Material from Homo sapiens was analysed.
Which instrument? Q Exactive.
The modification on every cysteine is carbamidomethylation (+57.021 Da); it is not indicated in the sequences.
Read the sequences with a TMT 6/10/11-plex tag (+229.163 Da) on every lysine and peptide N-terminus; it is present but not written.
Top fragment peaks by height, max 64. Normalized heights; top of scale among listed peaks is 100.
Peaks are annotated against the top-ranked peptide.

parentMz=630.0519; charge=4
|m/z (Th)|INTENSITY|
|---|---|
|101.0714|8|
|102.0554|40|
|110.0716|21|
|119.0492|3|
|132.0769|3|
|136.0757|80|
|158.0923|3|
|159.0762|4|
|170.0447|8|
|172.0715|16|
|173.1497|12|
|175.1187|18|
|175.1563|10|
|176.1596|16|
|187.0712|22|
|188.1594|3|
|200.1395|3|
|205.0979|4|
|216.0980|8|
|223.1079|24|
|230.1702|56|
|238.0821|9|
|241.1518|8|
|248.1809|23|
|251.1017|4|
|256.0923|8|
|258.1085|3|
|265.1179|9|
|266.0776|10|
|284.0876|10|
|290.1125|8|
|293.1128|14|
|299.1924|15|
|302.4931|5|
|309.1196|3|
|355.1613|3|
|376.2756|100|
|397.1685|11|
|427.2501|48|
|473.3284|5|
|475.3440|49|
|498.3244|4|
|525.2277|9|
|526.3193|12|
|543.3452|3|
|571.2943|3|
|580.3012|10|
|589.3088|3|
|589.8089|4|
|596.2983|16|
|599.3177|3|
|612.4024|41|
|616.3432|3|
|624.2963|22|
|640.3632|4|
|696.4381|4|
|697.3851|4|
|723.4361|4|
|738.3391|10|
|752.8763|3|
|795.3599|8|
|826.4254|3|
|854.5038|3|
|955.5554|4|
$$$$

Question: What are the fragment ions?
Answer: immonium Q at 101.0714; immonium E at 102.0554; immonium H at 110.0716; immonium Y at 136.0757; int(GE-CO) at 159.0762; int(NG) at 172.0715; int(GE) at 187.0712; int(TN) at 216.0980; int(SY-CO) at 223.1079; whole tag at 230.1702; int(SY) at 251.1017; int(GEA) at 258.1085; int(YE-CO) at 265.1179; int(YE) at 293.1128; y1 at 376.2756; b1 at 397.1685; b2-H3PO4 at 427.2501; y2 at 475.3440; b2 at 525.2277; b3-H3PO4 at 526.3193; a3 at 596.2983; y8-H2O++ at 599.3177; y3 at 612.4024; b3 at 624.2963; b4-H3PO4 at 640.3632; b5-H3PO4 at 697.3851; y4-NH3 at 723.4361; b4 at 738.3391; y11-H2O++ at 752.8763; b5 at 795.3599; b6-H3PO4 at 826.4254; y5 at 854.5038; y6 at 955.5554

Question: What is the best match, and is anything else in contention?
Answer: S[+79.9663]QVNGEAGSYEMTNQHVK, probability 99%

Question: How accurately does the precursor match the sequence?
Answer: Compared with the calculated m/z (630.0516), the error amounts to +0.5 ppm.